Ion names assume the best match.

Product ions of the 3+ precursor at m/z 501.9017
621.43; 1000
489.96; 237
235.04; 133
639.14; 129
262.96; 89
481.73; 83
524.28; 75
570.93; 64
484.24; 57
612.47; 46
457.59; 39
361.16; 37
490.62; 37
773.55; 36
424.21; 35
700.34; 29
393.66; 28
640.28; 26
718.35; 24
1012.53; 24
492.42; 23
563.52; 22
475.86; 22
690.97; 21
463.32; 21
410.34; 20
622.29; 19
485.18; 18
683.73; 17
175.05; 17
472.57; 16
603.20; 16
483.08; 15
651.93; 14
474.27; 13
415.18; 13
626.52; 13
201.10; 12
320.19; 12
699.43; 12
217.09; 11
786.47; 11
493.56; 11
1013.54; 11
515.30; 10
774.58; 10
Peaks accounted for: {"621.43": "y9^2", "235.04": "a2", "639.14": "y4", "262.96": "b2 or y3^2", "481.73": "b8-H2O^2", "524.28": "y3", "570.93": "y8^2", "612.47": "y9-H2O^2", "361.16": "y2", "490.62": "b8^2", "424.21": "b7-H2O^2", "700.34": "b6-H2O", "393.66": "y5^2", "640.28": "y4+i", "718.35": "b6", "1012.53": "y7", "492.42": "b4", "1013.54": "y7+i"}
Proposed sequence: DFTKPEFDYWR, 99%
Formula: C72H94N16O20
Calculated monoisotopic mass: 1502.6830 Da
Backbone bonds with an ion: 7 of 10
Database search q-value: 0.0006
Protein: UDP-N-acetyl-D-galactosamine dehydrogenase (SAMN02745229_01345, A0A1M5XVC5)
Location: 427-437
Taxon: Butyrivibrio fibrisolvens

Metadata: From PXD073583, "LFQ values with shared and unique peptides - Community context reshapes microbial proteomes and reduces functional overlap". Recorded for this sample: medium: YCFA medium. Digestion: trypsin. Which fragmentation method? CID. Fragments were measured at unit resolution, so match them within 0.5 m/z.